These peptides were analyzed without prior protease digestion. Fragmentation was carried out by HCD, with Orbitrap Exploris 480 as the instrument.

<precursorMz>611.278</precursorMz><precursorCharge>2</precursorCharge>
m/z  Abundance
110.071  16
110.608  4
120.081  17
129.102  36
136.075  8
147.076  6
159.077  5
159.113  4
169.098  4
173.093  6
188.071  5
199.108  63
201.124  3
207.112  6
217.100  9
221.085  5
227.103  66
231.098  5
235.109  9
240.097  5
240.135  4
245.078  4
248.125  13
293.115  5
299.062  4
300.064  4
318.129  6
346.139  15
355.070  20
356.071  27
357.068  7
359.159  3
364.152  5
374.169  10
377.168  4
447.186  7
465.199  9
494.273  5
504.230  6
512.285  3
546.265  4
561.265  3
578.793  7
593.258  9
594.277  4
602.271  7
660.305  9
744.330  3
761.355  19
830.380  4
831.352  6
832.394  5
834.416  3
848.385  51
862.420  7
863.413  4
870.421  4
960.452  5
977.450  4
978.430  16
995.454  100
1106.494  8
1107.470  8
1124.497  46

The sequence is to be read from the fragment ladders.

A precursor at m/z 611.278 with charge 2+ means a neutral mass of 1220.541 Da.

The y series goes from the C-terminus, and its starting value is water plus a proton (19.018):
y ion 546.265: +527.247 = a gap, left open
y ion 660.305: +114.040 = N
y ion 761.355: +101.050 = T
y ion 848.385: +87.030 = S
y ion 995.454: +147.069 = F
y ion 1124.497: +129.043 = E
End of the y ladder to MH+: 97.05 = P

b ladder, starting at 1.007 for a proton, read from the N-terminus:
b2 227.103: +226.096 = possibly E + P
b3 374.169: +147.066 = F
b ion 832.394: +458.225 = a gap, left open
b ion 960.452: +128.058 = Q
The gap from the last b ion to the whole peptide (MH+, less water) is 243.09, which corresponds to possibly D + Q, or E + N, or G + W

b 832.394 plus y 546.265 differs from the neutral mass plus two protons by 156.10 = R

Reading, N- to C-terminus: PEFSTNRQ{243.09} (unresolved stretches are given as masses).

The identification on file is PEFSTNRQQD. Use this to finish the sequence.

243.09 Da is QD, whose residues add up to 243.086.
Calculated mass 1220.542 Da; observed 1220.541 Da.

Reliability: 99%
Peak annotations: 120.081 = F immonium | 199.108 = a2 | 207.112 = internal-FS-CO | 227.103 = b2 | 235.109 = internal-FS | 245.078 = y2-NH3 | 346.139 = internal-EFS-H2O | 364.152 = internal-EFS | 374.169 = b3 | 465.199 = internal-EFST | 546.265 = y4 | 602.271 = precursor-H2O++ | 660.305 = y5 | 744.330 = y6-NH3 | 761.355 = y6 | 830.380 = y7-H2O | 831.352 = y7-NH3 | 832.394 = b7 | 848.385 = y7 | 960.452 = b8 | 977.450 = y8-H2O | 978.430 = y8-NH3 | 995.454 = y8 | 1106.494 = y9-H2O | 1107.470 = y9-NH3 | 1124.497 = y9